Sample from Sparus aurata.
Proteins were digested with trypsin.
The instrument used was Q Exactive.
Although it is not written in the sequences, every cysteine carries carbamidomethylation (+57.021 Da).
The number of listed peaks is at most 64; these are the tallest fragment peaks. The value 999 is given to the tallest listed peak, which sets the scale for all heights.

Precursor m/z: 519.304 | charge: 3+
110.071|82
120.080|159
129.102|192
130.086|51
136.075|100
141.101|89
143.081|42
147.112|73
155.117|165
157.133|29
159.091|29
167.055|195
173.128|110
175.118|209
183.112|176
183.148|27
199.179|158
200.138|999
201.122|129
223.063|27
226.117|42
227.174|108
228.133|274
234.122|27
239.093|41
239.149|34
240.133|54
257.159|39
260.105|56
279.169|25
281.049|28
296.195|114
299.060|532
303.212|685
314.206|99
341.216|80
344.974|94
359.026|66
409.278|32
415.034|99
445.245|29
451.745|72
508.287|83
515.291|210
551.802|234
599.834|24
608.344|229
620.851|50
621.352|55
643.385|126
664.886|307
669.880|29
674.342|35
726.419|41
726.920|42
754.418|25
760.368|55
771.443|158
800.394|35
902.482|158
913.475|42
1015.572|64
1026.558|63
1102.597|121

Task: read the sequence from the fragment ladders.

Given a precursor m/z of 519.304 and a charge of 3+, the neutral mass equals 1554.890 Da.

y-ion series, C-terminus onward, starting at 19.018 (water plus a proton):
y1 175.118: +156.100 = R
y2 303.212: +128.094 = K
y4 515.291: +212.079 = a gap consistent with D + P
y5 643.385: +128.094 = K
y6 771.443: +128.058 = Q
y7 902.482: +131.039 = M
y8 1015.572: +113.090 = L/I
y9 1102.597: +87.025 = S
Spacing between the final y ion and MH+: 453.30 = residues not identified by this step

Starting from a proton (1.007), the b series reads from the N-terminus:
b2 228.133: +227.126 = a gap consistent with A + R, or L/I + N, or Q + V
b3 341.216: +113.083 = L/I

Given the precursor mass, the b ion at 341.216 and the y ion at 1102.597 break bonds that are 113.09 apart: L/I

Reading, N- to C-terminus: <227.126>LLSLMQK<212.079>KR (unresolved stretches are given as masses). L is written for L/I.

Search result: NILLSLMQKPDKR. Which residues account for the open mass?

The gap of 227.126 is NI, calculated 227.127.
The gap of 212.079 is PD, calculated 212.080.
The whole peptide comes to 1554.892 Da, against 1554.890 measured.

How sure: confident
Annotation: 175.118 is y1 +R | 303.212 is y2 +K | 515.291 is y4 +PD | 643.385 is y5 +K | 771.443 is y6 +Q | 902.482 is y7 +M | 451.745 is y7++ | 1015.572 is y8 +L | 508.287 is y8++ | 1102.597 is y9 +S | 551.802 is y9++ | 608.344 is y10++ +L | 664.886 is y11++ +L | 228.133 is b2 +NI | 341.216 is b3 +L | 754.418 is y6-NH3 | 599.834 is y10-NH3++ | 200.138 is a2 | 173.128 is int LS-CO | 183.112 is int LS-H2O | 199.179 is int IL-CO | 201.122 is int LS | 227.174 is int IL | 257.159 is int QK | 260.105 is int MQ | 296.195 is int LLS-H2O | 314.206 is int LLS | 445.245 is int LSLM